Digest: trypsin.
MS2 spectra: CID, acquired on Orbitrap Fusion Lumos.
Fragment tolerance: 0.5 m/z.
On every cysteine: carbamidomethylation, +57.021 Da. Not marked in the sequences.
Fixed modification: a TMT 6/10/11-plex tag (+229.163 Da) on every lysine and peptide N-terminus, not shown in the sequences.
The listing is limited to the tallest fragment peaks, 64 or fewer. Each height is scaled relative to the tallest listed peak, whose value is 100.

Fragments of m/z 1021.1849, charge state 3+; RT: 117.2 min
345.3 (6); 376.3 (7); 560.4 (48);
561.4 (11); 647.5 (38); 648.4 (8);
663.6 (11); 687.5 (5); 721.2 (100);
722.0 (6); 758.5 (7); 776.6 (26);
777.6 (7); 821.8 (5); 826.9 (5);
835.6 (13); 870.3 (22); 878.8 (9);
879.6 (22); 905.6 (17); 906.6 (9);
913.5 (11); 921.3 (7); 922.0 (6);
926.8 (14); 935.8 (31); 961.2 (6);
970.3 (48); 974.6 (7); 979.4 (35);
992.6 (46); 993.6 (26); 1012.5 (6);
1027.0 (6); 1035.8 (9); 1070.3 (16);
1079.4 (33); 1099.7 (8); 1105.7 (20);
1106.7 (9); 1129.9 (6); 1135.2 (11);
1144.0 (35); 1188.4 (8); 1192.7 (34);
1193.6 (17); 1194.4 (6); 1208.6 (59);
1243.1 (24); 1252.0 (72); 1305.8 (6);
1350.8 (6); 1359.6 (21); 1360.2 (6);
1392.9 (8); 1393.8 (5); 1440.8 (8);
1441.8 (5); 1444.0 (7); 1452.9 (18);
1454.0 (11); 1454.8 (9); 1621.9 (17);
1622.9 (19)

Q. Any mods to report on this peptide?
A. No, there is none to report.

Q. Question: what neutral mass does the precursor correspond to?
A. 3060.533 Da, the result of (m/z minus 1.00728) times 3.

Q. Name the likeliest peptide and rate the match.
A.
1. DRWPEVSPEDTQSLSLSEESPSK, 99%

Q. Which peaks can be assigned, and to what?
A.
b1: 345.3
y1: 376.3
y3: 560.4
y3 isotope: 561.4
y4: 647.5
y4 isotope: 648.4
b9++: 663.6
b3: 687.5
b10++: 721.2
y5-H2O: 758.5
y5: 776.6
y5 isotope: 777.6
b12++: 835.6
b13-H2O++: 870.3
b13++: 878.8
y6: 905.6
y6 isotope: 906.6
b5: 913.5
b14-H2O++: 926.8
b14++: 935.8
b15-H2O++: 970.3
y7-H2O: 974.6
b15++: 979.4
y7: 992.6
y7 isotope: 993.6
b6: 1012.5
b16++: 1035.8
b17-H2O++: 1070.3
b17++: 1079.4
b7: 1099.7
y8: 1105.7
y8 isotope: 1106.7
b18++: 1144.0
y20++: 1188.4
y9: 1192.7
y9 isotope: 1193.6
b20++: 1252.0
y10: 1305.8
y22++: 1359.6
y11: 1392.9
y11 isotope: 1393.8
b10: 1440.8
b10 isotope: 1441.8
y13: 1621.9
y13 isotope: 1622.9

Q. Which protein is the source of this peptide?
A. Microtubule-associated protein 1A (MAP1A, P78559), residues 1184 to 1206.